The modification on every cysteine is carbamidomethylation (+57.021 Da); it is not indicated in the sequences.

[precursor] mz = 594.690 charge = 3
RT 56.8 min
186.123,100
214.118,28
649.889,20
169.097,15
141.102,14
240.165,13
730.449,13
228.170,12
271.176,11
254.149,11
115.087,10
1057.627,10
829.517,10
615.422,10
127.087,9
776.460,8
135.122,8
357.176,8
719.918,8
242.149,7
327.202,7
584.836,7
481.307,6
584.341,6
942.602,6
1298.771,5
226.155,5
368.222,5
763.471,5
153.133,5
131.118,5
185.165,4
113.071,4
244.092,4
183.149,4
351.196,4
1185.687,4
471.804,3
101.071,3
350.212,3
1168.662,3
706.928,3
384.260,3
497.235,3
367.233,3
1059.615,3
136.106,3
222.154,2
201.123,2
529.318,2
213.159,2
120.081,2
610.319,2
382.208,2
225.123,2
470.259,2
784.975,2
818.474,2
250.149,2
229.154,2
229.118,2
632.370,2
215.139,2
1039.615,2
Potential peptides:
* NVLR(+0.98)LQDLVDKLQVK, fairly confident
Mods: citrullination on R4
Formula: C79H140N22O24
Monoisotopic mass: 1781.0411 Da
Bond coverage: 10 of 14
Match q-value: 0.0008
Protein match: Myosin-3 (Myh3, P13541)
Position in protein: 1861-1875
Taxon: Mus musculus
Marked peaks:
y5	615.422
y6	730.449
y7	829.517
y8	942.602
y8^2	471.804
y9	1057.627
y9^2	529.318
y10	1185.687
y11	1298.771
y11^2	649.889
y13^2	784.975
b2	214.118
b3	327.202
b14^2	818.474
y2-H2O	228.170
y2-NH3	229.154
y9-H2O	1039.615
y10-NH3	1168.662
y10-H2O^2	584.341
y10-NH3^2	584.836
y12-NH3^2	719.918
y13-NH3^2	776.460
a2	186.123
internal VL-CO	185.165
internal DL-CO	201.123
internal VL	213.159
internal DL	229.118
internal LQ	242.149
internal QD	244.092
internal LR(+0.98)	271.176
internal LQD	357.176
internal LR(+0.98)L	384.260
internal LQDL	470.259
imm Q	101.071

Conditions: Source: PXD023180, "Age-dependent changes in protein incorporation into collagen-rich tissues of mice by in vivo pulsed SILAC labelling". Species: Mus musculus. Conditions of this sample: treatment: pulsed SILAC heavy lysine diet. Proteolysis: trypsin. Fragment ions were generated by HCD.